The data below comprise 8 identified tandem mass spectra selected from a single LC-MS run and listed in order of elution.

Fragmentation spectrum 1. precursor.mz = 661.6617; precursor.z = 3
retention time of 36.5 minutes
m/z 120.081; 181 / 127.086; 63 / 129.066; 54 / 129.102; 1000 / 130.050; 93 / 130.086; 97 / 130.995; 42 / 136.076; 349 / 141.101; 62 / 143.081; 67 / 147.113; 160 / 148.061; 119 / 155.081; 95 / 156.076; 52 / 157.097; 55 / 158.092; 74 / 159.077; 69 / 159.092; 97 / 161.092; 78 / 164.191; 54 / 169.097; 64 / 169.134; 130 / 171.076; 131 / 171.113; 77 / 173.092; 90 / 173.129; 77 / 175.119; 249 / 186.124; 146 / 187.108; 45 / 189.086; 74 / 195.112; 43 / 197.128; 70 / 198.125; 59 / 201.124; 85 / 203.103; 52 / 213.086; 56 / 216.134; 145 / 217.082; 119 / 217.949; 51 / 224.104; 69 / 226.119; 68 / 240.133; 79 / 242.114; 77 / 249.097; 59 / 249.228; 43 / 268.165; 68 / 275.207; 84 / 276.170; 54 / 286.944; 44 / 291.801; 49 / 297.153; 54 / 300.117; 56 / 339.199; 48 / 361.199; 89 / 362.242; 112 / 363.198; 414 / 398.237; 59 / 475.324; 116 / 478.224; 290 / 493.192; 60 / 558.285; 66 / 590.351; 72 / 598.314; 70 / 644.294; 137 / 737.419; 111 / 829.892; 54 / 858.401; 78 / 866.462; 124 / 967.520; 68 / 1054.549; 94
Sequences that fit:
* IGKGSDEGNASTEFDISKK (prob. 99%)
Molecular formula: C83H135N23O33; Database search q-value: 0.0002
Peak annotations: 120.081 = Imm-F, 129.102 = y1-H2O, 130.086 = y1-NH3, 141.101 = b3-H2O(2+), 147.113 = y1, 171.113 = b2, 275.207 = y2, 339.199 = b4-NH3, 362.242 = y3, 475.324 = y4, 493.192 = int(TEFD), 558.285 = b6, 590.351 = y5, 737.419 = y6, 858.401 = b9, 866.462 = y7, 967.520 = y8, 1054.549 = y9

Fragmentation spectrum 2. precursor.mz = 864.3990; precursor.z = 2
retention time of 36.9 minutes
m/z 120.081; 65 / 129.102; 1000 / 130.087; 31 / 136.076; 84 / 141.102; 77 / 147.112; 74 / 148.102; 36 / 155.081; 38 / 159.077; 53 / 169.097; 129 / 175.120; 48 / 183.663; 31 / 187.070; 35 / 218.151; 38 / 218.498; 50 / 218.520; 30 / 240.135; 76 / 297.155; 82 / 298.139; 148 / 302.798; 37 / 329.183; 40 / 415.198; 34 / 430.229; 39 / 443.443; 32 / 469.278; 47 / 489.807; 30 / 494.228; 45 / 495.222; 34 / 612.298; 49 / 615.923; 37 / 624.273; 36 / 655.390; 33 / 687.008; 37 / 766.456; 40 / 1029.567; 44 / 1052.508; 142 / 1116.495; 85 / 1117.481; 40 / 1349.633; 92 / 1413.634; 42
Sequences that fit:
* GEKPAEPSFYQM[+15.9949]EAK (prob. 90%)
Molecular formula: C76H114N18O26S; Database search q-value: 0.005
Peak annotations: 120.081 = Imm-F, 129.102 = y1-H2O, 130.087 = y1-NH3, 136.076 = Imm-Y, 147.112 = y1, 159.077 = a2, 187.070 = b2, 218.151 = y2, 297.155 = b3-H2O, 298.139 = b3-NH3, 329.183 = y3-H2O, 430.229 = y4-CH4SO, 494.228 = y4, 495.222 = int(PSFY), 612.298 = b6, 1052.508 = y9-CH4SO, 1116.495 = y9, 1349.633 = y12-CH4SO, 1413.634 = y12

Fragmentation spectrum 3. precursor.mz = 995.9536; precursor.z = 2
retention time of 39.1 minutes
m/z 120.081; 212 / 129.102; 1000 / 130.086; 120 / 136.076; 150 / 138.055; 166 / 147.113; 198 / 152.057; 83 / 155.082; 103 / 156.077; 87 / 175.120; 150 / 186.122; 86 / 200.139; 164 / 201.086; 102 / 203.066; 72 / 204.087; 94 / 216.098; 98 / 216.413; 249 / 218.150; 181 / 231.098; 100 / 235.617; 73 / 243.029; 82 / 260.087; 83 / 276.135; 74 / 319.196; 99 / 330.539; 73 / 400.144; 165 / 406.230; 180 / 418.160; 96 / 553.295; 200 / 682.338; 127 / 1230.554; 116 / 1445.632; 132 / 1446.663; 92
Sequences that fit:
* SDGSAKSQSDFQAEFSTAK (prob. 99%)
Molecular formula: C83H127N23O34; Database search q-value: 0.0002
Peak annotations: 120.081 = Imm-F, 129.102 = y1-H2O, 130.086 = y1-NH3, 147.113 = y1, 200.139 = y2-H2O, 203.066 = b2, 216.098 = int(GSA), 218.150 = y2, 260.087 = b3, 319.196 = y3, 400.144 = b5-H2O, 406.230 = y4, 418.160 = b5, 553.295 = y5, 682.338 = y6, 1230.554 = y11, 1445.632 = y13

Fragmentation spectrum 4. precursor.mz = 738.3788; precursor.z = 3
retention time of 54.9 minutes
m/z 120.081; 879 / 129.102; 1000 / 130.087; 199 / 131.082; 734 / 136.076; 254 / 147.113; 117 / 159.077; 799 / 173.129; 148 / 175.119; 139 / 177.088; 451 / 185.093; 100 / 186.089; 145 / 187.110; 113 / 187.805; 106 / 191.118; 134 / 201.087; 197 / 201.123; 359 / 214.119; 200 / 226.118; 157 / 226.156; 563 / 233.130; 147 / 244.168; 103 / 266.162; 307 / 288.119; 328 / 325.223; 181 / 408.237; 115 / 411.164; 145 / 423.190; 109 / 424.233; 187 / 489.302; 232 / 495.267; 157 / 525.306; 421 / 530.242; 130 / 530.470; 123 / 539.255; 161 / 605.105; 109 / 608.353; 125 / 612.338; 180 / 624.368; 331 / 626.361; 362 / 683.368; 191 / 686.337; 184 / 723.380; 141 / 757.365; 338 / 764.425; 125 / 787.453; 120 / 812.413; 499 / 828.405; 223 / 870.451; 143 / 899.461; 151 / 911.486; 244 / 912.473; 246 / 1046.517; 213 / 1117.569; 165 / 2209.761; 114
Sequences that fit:
* SAEPKVAEVNAAFDSAHKALSA (prob. 99%)
Molecular formula: C96H153N27O33; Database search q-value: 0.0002
Peak annotations: 120.081 = Imm-F, 131.082 = a2, 159.077 = b2, 173.129 = int(LS-CO), 177.088 = y2, 186.089 = int(NA), 201.087 = int(AE), 201.123 = int(LS), 214.119 = int(VN), 226.156 = int(PK), 266.162 = int(HK), 288.119 = b3, 325.223 = int(PKV), 408.237 = int(AHKA), 411.164 = int(DSAH), 424.233 = int(SAHK), 489.302 = y5, 525.306 = int(PKVAE), 608.353 = y6-H2O, 612.338 = b6, 624.368 = int(PKVAEV), 626.361 = y6, 683.368 = b7, 757.365 = y15-NH3(2+), 812.413 = b8, 899.461 = y9, 911.486 = b9, 1046.517 = y10, 1117.569 = y11

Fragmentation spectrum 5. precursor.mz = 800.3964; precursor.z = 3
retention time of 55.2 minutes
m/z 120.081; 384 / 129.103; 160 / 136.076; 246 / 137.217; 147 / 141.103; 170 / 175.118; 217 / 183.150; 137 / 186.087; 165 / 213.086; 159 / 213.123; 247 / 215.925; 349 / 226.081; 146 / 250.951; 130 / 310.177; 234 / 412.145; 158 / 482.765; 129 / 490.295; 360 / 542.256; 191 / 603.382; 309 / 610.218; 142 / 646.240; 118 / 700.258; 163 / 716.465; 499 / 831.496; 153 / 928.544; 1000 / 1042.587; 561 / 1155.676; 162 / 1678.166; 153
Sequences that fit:
* [+42.0106]-SSSGNNGAVGQENINPDIITLTR (prob. 90%)
Molecular formula: C98H163N31O39; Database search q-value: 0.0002
Peak annotations: 175.118 = y1, 186.087 = int(GQ), 213.086 = int(PD), 490.295 = y4, 603.382 = y5, 646.240 = b7, 700.258 = b8-NH3, 716.465 = y6, 831.496 = y7, 928.544 = y8, 1042.587 = y9, 1155.676 = y10

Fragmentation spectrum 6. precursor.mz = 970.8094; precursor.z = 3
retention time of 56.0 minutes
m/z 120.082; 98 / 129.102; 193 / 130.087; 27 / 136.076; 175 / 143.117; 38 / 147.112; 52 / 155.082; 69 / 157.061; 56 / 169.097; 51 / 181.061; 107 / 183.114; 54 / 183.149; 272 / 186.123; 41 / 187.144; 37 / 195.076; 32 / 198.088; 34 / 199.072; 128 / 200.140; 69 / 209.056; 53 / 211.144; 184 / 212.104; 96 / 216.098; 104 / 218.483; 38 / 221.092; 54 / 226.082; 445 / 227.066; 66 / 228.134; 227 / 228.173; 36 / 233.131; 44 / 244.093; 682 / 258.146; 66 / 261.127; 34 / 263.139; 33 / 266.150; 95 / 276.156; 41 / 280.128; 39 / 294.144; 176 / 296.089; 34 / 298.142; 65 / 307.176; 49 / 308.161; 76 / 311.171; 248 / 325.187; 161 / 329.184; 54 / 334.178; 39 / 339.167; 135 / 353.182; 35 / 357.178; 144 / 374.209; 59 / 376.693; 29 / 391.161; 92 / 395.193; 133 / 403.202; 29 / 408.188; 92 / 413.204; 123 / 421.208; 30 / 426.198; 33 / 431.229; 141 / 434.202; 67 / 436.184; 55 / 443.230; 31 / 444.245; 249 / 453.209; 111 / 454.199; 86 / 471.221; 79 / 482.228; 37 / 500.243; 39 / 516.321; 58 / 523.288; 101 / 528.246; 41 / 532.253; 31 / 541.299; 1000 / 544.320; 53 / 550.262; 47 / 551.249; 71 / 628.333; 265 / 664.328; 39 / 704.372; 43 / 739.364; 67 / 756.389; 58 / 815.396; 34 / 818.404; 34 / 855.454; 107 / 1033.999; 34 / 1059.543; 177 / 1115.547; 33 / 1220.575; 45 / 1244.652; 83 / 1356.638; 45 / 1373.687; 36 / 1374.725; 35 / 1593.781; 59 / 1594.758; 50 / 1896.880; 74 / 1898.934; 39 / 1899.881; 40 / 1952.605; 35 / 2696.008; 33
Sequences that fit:
* ENINPLYGISSEGYEGKGFVQSPPAEK (prob. 99%)
Molecular formula: C130H196N32O44; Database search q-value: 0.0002
Peak annotations: 120.082 = Imm-F, 129.102 = y1-H2O, 130.087 = y1-NH3, 136.076 = Imm-Y, 147.112 = y1, 169.097 = int(PA), 183.149 = int(PL-CO), 186.123 = int(GK), 200.140 = int(NI-CO), 211.144 = int(PL), 212.104 = int(NP), 216.098 = a2, 221.092 = int(YG), 226.082 = b2-H2O, 227.066 = b2-NH3, 228.134 = int(NI), 244.093 = b2, 258.146 = y2-H2O, 266.150 = int(PPA), 276.156 = y2, 280.128 = int(PAE-H2O), 298.142 = int(PAE), 325.187 = int(INP), 329.184 = a3, 334.178 = int(LYG), 339.167 = b3-H2O, 353.182 = int(SPPA), 357.178 = b3, 374.209 = int(PLY), 395.193 = int(PPAE), 421.208 = int(YGIS), 431.229 = int(PLYG), 444.245 = y4, 453.209 = b4-H2O, 454.199 = b4-NH3, 471.221 = b4, 523.288 = y5-H2O, 541.299 = y5, 550.262 = b5-H2O, 551.249 = b5-NH3, 628.333 = y6, 664.328 = b6-NH3, 739.364 = y7-NH3, 756.389 = y7, 855.454 = y8, 1033.999 = y20(2+), 1059.543 = y10, 1115.547 = y21(2+), 1244.652 = y12, 1356.638 = b13-H2O, 1373.687 = y13, 1593.781 = y15, 1896.880 = y18

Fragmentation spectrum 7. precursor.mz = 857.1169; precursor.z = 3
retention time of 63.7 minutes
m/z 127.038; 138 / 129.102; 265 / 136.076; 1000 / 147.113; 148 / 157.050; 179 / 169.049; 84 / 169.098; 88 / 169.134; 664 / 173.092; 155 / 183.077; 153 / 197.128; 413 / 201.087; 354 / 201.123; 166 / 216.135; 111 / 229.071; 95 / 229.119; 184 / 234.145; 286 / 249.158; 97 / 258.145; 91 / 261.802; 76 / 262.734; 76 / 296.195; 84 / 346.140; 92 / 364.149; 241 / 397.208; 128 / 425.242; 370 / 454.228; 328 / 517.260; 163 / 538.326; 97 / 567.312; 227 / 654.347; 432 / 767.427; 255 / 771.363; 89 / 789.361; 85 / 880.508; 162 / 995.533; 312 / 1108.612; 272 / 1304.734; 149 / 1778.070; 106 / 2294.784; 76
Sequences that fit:
* EAYLSGQKTDTAPVIDLLSLGYSK (prob. 99%)
Molecular formula: C115H185N27O39; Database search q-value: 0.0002
Peak annotations: 129.102 = y1-H2O, 136.076 = Imm-Y, 147.113 = y1, 169.098 = int(AP), 169.134 = int(PV-CO), 173.092 = a2, 183.077 = b2-H2O, 197.128 = int(PV), 201.087 = b2, 201.123 = int(LS), 216.135 = y2-H2O, 229.119 = int(ID), 234.145 = y2, 258.145 = int(LSG), 346.140 = b3-H2O, 364.149 = b3, 397.208 = y3, 454.228 = y4, 567.312 = y5, 654.347 = y6, 767.427 = y7, 880.508 = y8, 995.533 = y9, 1108.612 = y10, 1304.734 = y12

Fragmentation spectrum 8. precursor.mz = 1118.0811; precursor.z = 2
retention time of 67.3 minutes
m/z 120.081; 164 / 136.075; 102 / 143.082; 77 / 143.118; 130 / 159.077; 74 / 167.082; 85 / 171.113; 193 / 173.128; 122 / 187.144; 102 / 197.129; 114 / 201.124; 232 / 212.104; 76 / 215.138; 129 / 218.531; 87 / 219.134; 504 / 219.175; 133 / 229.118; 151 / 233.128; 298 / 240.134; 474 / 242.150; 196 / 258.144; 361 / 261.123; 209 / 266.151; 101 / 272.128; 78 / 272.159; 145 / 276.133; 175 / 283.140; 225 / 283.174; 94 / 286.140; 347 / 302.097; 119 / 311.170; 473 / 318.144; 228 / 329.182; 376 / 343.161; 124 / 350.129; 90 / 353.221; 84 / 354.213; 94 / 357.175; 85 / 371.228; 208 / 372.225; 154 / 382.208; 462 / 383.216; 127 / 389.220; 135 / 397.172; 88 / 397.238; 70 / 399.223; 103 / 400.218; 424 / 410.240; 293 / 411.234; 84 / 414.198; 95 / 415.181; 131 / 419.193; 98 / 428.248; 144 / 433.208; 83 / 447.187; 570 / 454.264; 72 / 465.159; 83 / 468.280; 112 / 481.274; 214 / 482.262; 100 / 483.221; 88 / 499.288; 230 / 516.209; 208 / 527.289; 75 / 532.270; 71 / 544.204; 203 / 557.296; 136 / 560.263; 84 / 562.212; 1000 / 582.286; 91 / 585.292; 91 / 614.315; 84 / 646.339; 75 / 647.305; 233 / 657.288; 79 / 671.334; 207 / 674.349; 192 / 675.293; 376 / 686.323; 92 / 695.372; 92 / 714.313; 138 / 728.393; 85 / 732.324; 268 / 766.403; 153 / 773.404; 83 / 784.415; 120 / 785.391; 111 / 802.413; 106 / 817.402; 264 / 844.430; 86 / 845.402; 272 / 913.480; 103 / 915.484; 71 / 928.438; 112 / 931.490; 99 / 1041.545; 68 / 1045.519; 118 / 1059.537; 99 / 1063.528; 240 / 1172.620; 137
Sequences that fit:
* ASVAAVGDLFQLPYGEDLGLTV (prob. 99%)
Molecular formula: C102H159N23O33; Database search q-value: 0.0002
Peak annotations: 120.081 = Imm-F, 136.075 = Imm-Y, 159.077 = b2, 201.124 = y2-H2O, 219.134 = y2, 240.134 = b3-H2O, 242.150 = int(VAA), 258.144 = b3, 272.159 = int(GLT), 286.140 = int(GDL), 302.097 = int(GED), 311.170 = b4-H2O, 318.144 = int(PYG), 329.182 = b4, 343.161 = int(AVGD), 371.228 = y4-H2O, 372.225 = a5, 382.208 = b5-H2O, 389.220 = int(LFQ), 399.223 = int(DLGL), 400.218 = b5, 415.181 = int(GEDL), 433.208 = int(GDLF), 447.187 = int(PYGE), 465.159 = int(YGED), 481.274 = b6-H2O, 499.288 = b6, 562.212 = int(PYGED), 671.334 = b8, 675.293 = int(PYGEDL), 728.393 = y7-H2O, 766.403 = b9-H2O, 784.415 = b9, 785.391 = y8-H2O, 913.480 = b10-H2O, 931.490 = b10, 1041.545 = b11-H2O, 1045.519 = y10-H2O, 1059.537 = b11, 1063.528 = y10, 1172.620 = b12

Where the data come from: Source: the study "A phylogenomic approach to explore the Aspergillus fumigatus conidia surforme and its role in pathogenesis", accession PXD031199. Protein cleavage by trypsin. The measurements were made on Q Exactive HF.